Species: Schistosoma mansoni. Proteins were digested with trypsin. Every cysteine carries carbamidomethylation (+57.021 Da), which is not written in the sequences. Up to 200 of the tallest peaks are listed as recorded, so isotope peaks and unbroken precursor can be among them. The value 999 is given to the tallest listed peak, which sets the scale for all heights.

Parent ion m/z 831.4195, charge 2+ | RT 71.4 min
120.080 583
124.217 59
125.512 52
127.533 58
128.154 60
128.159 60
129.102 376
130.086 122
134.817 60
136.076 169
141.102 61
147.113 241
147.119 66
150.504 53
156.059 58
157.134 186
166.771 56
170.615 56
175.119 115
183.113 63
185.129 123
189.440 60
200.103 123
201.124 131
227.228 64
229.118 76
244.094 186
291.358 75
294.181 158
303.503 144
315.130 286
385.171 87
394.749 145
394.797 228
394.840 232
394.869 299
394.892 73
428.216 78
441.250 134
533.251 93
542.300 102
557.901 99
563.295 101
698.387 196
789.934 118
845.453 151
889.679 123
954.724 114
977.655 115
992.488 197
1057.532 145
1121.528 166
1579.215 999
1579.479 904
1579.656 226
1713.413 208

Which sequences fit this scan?
IAQDLEM(+15.99)FGVTFFK
Chance of being right: 0.99

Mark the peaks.
120.080: immonium F | 129.102: y1-H2O+ | 130.086: y1-NH3+ | 147.113: y1+ | 157.134: a2+ | 185.129: b2+ | 294.181: y2+ | 315.130: internal-AQD | 428.216: b4+ | 441.250: y3+ | 542.300: y4+ | 698.387: y6+ | 845.453: y7+ | 992.488: y8+ | 1057.532: y9-CH4SO+ | 1121.528: y9+

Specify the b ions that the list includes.
b2 and b4.